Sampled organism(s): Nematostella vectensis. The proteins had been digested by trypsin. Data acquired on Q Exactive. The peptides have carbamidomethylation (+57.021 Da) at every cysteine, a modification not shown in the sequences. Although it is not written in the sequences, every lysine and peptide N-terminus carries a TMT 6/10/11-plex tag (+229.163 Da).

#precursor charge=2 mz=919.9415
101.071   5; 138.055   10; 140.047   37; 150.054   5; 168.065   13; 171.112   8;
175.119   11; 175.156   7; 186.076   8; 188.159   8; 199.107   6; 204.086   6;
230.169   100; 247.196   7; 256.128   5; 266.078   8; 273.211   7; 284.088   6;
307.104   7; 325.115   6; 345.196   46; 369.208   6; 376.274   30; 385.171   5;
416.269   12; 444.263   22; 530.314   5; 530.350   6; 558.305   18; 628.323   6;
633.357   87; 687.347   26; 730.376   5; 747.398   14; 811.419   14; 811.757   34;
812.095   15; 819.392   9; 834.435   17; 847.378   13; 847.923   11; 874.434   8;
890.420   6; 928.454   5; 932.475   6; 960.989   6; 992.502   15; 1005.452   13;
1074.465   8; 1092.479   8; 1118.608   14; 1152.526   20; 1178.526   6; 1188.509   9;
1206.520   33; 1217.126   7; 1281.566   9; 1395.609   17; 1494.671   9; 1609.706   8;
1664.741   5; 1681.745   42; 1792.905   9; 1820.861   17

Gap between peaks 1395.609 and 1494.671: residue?
Gap of 99.062 observed, consistent with residue mass 99.068 for valine (V).

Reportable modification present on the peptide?
No.

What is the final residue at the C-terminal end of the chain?
K (lysine).

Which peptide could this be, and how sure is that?
DVNECASSNPCK, high

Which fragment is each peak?
376.274  y1
633.357  y3
747.398  y4
834.435  y5
992.502  y7
1152.526  y8
1281.566  y9
1395.609  y10
1494.671  y11
345.196  b1
444.263  b2
558.305  b3
687.347  b4
847.378  b5
1005.452  b7
1092.479  b8
1206.520  b9
730.376  y4-NH3
1074.465  b8-H2O
1188.509  b9-H2O
416.269  a2
530.314  a3
1178.526  a9
230.169  tag ion